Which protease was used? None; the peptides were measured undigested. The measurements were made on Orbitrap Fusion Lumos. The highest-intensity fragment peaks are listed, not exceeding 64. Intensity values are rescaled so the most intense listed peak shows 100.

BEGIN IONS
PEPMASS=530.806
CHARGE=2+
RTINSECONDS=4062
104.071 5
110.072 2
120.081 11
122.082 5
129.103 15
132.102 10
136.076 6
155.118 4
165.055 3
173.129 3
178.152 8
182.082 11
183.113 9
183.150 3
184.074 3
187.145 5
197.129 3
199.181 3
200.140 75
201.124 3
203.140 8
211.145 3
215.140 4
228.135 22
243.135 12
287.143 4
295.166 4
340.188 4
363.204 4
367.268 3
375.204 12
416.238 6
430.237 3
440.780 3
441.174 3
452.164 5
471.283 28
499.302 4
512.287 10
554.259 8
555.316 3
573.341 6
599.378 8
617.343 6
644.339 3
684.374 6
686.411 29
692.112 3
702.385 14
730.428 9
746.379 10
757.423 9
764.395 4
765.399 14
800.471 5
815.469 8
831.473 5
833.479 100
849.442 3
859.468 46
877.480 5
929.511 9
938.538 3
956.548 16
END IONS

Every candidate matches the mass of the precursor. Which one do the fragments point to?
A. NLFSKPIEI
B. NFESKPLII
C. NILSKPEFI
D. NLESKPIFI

It is A, NLFSKPIEI.

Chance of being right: 0.99
Ion assignments:
m/z 132.102: y1
m/z 471.283: y4
m/z 599.378: y5
m/z 686.411: y6
m/z 833.479: y7
m/z 228.135: b2
m/z 375.204: b3
m/z 800.471: b7
m/z 929.511: b8
m/z 243.135: y2-H2O
m/z 815.469: y7-H2O
m/z 200.140: a2
m/z 183.150: internal-PI-CO
m/z 211.145: internal-PI
m/z 340.188: internal-PIE
m/z 363.204: internal-FSK
m/z 120.081: imm(F)